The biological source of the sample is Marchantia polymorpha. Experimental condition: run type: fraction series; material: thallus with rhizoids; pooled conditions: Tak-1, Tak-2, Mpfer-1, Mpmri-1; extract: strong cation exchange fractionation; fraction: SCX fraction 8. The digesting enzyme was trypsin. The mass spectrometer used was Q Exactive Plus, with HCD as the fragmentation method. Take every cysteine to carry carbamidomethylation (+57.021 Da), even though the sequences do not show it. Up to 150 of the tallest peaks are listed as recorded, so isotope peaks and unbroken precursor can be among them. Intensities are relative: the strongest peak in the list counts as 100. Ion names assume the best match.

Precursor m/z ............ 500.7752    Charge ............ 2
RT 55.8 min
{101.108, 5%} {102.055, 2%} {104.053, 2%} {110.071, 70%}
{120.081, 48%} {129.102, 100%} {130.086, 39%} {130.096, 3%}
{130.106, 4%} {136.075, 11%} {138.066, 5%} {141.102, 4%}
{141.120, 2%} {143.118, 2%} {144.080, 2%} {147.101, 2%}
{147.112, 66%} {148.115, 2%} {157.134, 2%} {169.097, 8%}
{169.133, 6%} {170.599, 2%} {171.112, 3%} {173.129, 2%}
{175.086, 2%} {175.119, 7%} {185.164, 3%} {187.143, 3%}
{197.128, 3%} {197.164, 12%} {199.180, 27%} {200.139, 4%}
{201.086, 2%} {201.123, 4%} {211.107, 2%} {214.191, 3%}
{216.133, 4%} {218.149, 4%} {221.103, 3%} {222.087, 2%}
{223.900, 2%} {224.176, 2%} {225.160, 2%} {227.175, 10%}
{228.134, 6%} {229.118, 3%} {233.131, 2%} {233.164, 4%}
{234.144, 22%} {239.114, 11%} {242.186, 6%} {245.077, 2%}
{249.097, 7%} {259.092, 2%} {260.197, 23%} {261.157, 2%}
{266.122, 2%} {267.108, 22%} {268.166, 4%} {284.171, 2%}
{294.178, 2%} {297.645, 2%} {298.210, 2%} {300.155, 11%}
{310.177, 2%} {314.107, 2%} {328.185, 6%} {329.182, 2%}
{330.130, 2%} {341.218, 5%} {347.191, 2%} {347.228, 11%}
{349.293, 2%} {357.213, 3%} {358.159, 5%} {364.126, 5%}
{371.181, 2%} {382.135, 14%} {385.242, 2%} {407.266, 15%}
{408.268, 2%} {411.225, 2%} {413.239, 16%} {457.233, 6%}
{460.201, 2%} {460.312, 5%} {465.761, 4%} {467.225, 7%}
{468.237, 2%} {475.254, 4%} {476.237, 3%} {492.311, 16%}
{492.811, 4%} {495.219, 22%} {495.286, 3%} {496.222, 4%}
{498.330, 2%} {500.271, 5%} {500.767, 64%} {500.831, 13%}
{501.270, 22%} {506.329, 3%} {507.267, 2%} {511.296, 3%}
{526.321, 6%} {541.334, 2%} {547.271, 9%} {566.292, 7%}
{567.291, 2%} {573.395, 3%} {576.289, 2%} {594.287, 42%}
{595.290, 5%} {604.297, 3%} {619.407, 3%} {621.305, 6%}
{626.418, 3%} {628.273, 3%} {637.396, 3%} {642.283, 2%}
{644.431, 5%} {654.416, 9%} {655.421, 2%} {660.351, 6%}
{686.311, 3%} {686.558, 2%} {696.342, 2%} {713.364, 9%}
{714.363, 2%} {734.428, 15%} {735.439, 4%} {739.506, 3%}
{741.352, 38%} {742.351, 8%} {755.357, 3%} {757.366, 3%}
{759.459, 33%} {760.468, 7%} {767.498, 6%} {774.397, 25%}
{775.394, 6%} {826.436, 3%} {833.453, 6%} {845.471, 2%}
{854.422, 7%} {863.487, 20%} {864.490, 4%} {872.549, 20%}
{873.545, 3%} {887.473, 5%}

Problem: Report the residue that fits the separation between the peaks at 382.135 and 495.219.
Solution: With a residue mass of 113.084, leucine or isoleucine (L/I) matches the gap of 113.084.

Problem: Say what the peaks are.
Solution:
147.11  y1+ +K
260.20  y2+ +L
407.27  y3+ +F
506.33  y4+ +V
863.49  y7+ +EDI
267.11  b2+ +HE
382.14  b3+ +D
495.22  b4+ +I
594.29  b5+ +V
297.65  b5++
741.35  b6+ +F
371.18  b6++
129.10  y1-H2O+
130.09  y1-NH3+
845.47  y7-H2O+
249.10  b2-H2O+
364.13  b3-H2O+
239.11  a2+
467.23  a4+
566.29  a5+
713.36  a6+
201.12  internal DI-CO
229.12  internal DI
233.16  internal FL-CO
245.08  internal ED
261.16  internal FL
328.19  internal DIV
358.16  internal EDI
475.25  internal DIVF
101.11  imm K
102.06  imm E
110.07  imm H
120.08  imm F
130.11  y1-H2O+ iso1
148.12  y1+ iso1
408.27  y3+ iso1
496.22  b4+ iso1
567.29  a5+ iso1
595.29  b5+ iso1
714.36  a6+ iso1
742.35  b6+ iso1
864.49  y7+ iso1

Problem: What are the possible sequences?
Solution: HEDIVFLK (prob. 99%)
Likely interfering peptide: KIDALLLSK, 2+, precursor 500.82. Ions: y2+ 234.14, b2+ 242.19, y3+ 347.23, b3+ 357.21, y4+ 460.31, b5+ 541.33, y5+ 573.40, y6+ 644.43, b6+ 654.42, y7+ 759.46, b7+ 767.50, y8+ 872.55